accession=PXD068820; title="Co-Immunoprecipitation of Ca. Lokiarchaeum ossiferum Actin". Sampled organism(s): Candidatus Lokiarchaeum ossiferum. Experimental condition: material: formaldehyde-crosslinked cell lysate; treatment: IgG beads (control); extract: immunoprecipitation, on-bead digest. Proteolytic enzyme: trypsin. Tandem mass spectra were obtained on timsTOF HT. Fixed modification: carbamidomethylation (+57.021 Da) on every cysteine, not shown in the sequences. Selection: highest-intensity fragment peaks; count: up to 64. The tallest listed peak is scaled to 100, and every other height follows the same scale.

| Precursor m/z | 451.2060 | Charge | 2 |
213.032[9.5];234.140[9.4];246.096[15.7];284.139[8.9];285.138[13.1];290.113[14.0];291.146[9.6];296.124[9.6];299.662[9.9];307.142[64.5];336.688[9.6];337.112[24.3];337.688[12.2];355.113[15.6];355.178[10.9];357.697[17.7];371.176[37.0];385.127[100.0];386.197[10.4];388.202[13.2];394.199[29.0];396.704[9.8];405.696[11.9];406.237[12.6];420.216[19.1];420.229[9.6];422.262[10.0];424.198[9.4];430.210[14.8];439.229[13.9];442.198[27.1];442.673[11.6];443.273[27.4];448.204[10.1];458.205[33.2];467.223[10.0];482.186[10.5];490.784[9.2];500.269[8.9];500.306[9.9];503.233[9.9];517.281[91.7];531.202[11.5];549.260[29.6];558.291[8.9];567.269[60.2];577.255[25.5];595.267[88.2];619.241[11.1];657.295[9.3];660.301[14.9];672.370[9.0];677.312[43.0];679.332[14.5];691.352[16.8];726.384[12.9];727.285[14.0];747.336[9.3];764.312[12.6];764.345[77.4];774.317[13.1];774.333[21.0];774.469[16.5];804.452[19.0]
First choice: HSCPICK [very strong]
Chemical formula: C36H60N12O11S2 | Calculated mass: 900.3946 Da | Precursor mass error: +3.2 ppm | Matched intensity: 50% | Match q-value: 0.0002 | From protein: RING-type domain-containing protein (NEF87_002665, A0ABY6HS92) | Taxon: Candidatus Lokiarchaeum | Precursor neutral mass: 900.397 Da
Annotation: y2 = 307.142, y3 = 420.229, y4 = 517.281, y5 = 677.312, y6 = 764.345, b3 = 385.127, b4 = 482.186, b5 = 595.267, b5-H2O = 577.255, a5 = 567.269, p-H2O²⁺ = 442.198, int CPI = 371.176, int SCPI = 458.205, int CPIC = 531.202